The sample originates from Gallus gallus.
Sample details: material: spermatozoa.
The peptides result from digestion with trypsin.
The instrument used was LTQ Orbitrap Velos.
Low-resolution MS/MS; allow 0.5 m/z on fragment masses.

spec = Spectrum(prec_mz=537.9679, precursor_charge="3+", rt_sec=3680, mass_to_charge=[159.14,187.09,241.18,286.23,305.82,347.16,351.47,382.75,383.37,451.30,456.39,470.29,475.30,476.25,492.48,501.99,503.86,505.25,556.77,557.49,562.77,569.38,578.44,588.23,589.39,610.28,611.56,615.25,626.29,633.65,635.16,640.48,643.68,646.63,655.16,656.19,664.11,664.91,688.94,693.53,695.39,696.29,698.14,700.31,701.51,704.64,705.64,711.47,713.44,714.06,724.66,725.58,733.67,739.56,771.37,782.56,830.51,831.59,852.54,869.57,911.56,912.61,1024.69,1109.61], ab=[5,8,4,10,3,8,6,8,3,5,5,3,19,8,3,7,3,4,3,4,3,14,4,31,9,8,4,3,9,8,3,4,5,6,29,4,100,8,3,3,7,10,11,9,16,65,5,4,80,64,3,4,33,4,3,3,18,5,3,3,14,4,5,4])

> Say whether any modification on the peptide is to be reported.
No reportable modification.

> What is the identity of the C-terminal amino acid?
K, lysine.

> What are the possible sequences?
SVVPVQTAEILQEAK
Conf.: very strong

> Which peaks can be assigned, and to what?
664.11 → y12 2+
713.44 → y13 2+
704.64 → y13-H2O 2+
733.67 → b14 2+
588.23 → y5
655.16 → y12-H2O 2+
475.30 → y4
830.51 → y7
701.51 → y6
911.56 → b9
569.38 → b11 2+
698.14 → b13 2+
286.23 → b3
589.39 → y5 M+1
187.09 → b2
347.16 → y3
633.65 → b12 2+
476.25 → y4 M+1
610.28 → b6
501.99 → y9 2+
159.14 → a2
831.59 → y7 M+1
451.30 → y8 2+
1024.69 → b10
456.39 → b9 2+
912.61 → b9 M+1
711.47 → b7
782.56 → b8

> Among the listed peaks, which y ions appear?
y3, y4, y5, y6, y7, y8, y9, y12 and y13.

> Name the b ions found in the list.
b2, b3, b6, b7, b8, b9, b10, b11, b12, b13 and b14.